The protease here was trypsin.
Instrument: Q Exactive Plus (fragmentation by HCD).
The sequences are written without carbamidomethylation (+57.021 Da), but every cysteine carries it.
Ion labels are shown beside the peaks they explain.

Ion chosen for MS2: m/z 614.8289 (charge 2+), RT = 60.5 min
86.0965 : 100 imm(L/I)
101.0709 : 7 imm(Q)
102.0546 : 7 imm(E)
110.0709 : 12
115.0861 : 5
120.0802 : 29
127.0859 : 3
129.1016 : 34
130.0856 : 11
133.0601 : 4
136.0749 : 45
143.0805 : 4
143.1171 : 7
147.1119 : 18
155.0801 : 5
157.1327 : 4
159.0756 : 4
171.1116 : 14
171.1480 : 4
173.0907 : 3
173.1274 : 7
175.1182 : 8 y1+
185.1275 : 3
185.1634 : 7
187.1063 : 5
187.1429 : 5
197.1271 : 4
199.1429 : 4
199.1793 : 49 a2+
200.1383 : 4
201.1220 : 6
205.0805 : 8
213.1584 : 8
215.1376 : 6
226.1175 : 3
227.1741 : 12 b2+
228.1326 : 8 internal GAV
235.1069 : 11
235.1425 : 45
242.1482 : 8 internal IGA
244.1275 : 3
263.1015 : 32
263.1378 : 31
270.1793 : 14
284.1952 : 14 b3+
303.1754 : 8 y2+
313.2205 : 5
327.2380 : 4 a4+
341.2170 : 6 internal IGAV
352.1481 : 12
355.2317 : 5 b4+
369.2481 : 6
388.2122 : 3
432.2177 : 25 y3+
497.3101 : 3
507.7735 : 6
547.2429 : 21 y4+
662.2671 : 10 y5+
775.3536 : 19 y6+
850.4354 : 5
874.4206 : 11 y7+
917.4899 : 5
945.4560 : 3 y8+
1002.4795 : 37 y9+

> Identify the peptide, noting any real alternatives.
{"IIGAVLN[Deamidated]DEQR": "99%"}

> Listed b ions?
b2, b3 and b4.